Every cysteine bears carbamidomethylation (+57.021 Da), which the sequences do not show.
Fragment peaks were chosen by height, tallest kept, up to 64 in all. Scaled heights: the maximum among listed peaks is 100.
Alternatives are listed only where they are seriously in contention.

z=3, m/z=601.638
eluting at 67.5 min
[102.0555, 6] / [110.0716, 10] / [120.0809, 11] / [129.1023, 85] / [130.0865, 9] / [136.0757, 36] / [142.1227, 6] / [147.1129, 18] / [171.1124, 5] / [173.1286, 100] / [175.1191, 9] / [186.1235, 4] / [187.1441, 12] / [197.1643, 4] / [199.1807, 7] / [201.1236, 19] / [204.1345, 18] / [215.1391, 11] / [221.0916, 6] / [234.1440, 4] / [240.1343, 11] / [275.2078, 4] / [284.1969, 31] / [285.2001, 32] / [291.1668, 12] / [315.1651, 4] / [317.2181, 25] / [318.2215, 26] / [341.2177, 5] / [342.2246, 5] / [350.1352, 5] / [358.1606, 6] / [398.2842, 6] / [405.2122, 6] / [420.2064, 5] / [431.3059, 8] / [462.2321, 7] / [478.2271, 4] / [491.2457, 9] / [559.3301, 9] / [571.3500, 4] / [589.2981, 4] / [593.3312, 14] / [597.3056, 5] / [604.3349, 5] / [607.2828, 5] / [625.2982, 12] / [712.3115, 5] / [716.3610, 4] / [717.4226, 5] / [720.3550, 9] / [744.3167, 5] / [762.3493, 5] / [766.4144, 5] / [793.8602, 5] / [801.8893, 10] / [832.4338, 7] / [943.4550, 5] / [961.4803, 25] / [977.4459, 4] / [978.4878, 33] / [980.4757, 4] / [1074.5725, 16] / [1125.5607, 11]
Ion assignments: 102.06 -> immonium E | 120.08 -> immonium F | 129.10 -> y1-H2O+ | 130.09 -> y1-NH3+ | 136.08 -> immonium Y | 147.11 -> y1+ | 173.13 -> a2+ | 201.12 -> b2+ | 275.21 -> y2+ | 315.17 -> internal GEK | 350.14 -> internal YGE | 405.21 -> internal EKF | 462.23 -> internal GEKF | 478.23 -> internal YGEK | 720.36 -> y12++ | 766.41 -> y6+ | 801.89 -> y13++ | 978.49 -> y8+ | 1125.56 -> y9+
Putative peptide: SIYGEKFPDENFTKK
Probability correct: 99%
PTMs: none; Share of listed intensity explained: 47%; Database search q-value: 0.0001; Precursor neutral mass: 1801.892 Da; Residues whose order the peaks leave open: S1-I2, G4-K6, P8-D9, E10-T13
Likely also present: KLEDLIAEGSK, charge 2, m/z 601.84; its peaks: 234.14 -> y2+ | 291.17 -> y3+ | 420.21 -> y4+ | 491.25 -> y5+ | 961.48 -> y9+ | 1074.57 -> y10+

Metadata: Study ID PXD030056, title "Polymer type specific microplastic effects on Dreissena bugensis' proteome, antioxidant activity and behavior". The origin of the sample is Dreissena rostriformis bugensis. Recorded for this sample: material: digestive gland. Digestion: trypsin. Instrument used: Q Exactive HF-X.